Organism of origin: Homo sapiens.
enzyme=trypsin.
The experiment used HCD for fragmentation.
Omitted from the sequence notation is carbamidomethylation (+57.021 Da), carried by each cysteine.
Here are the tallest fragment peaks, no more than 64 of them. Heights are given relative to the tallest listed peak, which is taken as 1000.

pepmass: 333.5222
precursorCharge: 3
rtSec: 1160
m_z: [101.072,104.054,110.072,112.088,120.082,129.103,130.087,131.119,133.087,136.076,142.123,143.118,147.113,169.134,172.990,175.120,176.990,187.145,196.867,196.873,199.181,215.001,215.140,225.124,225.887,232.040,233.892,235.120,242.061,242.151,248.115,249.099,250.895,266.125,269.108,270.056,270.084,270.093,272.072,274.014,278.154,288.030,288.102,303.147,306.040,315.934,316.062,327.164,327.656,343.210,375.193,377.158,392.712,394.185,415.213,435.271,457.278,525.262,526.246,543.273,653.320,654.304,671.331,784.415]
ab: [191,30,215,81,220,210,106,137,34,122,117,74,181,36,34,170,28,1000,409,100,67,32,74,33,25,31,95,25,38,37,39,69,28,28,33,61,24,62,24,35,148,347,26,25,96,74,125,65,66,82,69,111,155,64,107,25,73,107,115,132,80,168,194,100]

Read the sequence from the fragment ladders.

The precursor m/z of 333.5222 at charge 3+ translates to a neutral mass of 997.545 Da.

y ions, from the C-terminus, starting at water plus a proton (19.018):
y1 147.113: +128.095 = K
y2 278.154: +131.041 = M
y3 415.213: +137.059 = H
y4 543.273: +128.060 = Q
y5 671.331: +128.058 = Q
y6 784.415: +113.084 = L/I
Gap between the last y ion and the whole peptide (MH+): 214.14 = a gap (could be L/I + T, in either order)

Combined: (214.14 Da)LQQHMK. These steps give only the mass of each gap. Read L as L or I.

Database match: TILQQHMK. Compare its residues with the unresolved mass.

TI accounts for the 214.14 gap (calc. 214.132).
Whole peptide: calculated 997.538 Da, measured 997.545.

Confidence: 99%
Assignments: 101.072 [imm. Q] | 104.054 [imm. M] | 110.072 [imm. H] | 129.103 [y1-H2O] | 130.087 [y1-NH3] | 147.113 [y1] | 187.145 [a2] | 215.140 [b2] | 242.151 [internal LQ] | 266.125 [internal QH] | 269.108 [internal HM] | 278.154 [y2] | 327.656 [y5-NH3++] | 392.712 [y6++] | 394.185 [internal QQH] | 415.213 [y3] | 525.262 [y4-H2O] | 526.246 [y4-NH3] | 543.273 [y4] | 654.304 [y5-NH3] | 671.331 [y5] | 784.415 [y6]